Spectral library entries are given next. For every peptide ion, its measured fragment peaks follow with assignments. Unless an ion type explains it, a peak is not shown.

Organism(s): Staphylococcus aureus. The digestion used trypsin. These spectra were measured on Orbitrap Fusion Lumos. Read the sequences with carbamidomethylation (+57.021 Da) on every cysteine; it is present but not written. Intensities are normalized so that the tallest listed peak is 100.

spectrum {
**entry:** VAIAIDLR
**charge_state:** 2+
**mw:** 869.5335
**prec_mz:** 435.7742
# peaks
(143.118,24) "a2"
(157.133,14) "internal-AI-CO"
(158.093,2) "y1-NH3"
(171.113,26) "b2"
(175.119,12) "y1"
(185.128,10) "internal-AI"
(256.166,2) "internal-AIA"
(271.176,5) "y2-NH3"
(284.197,6) "b3"
(288.203,100) "y2"
(300.155,4) "internal-AID"
(386.206,3) "y3-NH3"
(403.229,9) "y3"
(413.239,3) "internal-IAID"
(499.283,2) "y4-NH3"
(516.314,25) "y4"
(587.350,86) "y5"
(700.435,74) "y6"
(771.471,49) "y7"
}
Posterior probability: 99%

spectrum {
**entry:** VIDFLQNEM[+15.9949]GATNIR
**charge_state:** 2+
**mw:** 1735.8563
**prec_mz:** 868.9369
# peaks
(120.081,11) "immonium F"
(175.118,15) "y1"
(185.164,40) "a2"
(213.160,18) "b2"
(235.107,12) "internal-DF-CO"
(263.103,20) "internal-DF"
(288.203,8) "y2"
(328.186,67) "b3"
(376.187,33) "internal-IDF"
(402.243,9) "y3"
(447.260,19) "a4"
(475.254,21) "b4"
(489.268,9) "internal-IDFL"
(503.293,25) "y4"
(566.259,8) "y10-H2O(2+)"
(631.351,32) "y6"
(714.386,18) "y7-CH4SO"
(778.393,21) "y7"
(843.432,29) "y8-CH4SO"
(907.429,22) "y8"
(957.473,85) "y9-CH4SO"
(1021.473,57) "y9"
(1085.533,100) "y10-CH4SO"
(1132.497,17) "y10-NH3"
(1149.534,72) "y10"
(1198.618,37) "y11-CH4SO"
(1460.712,49) "y13-CH4SO"
(1524.723,25) "y13"
}
Posterior probability: 99%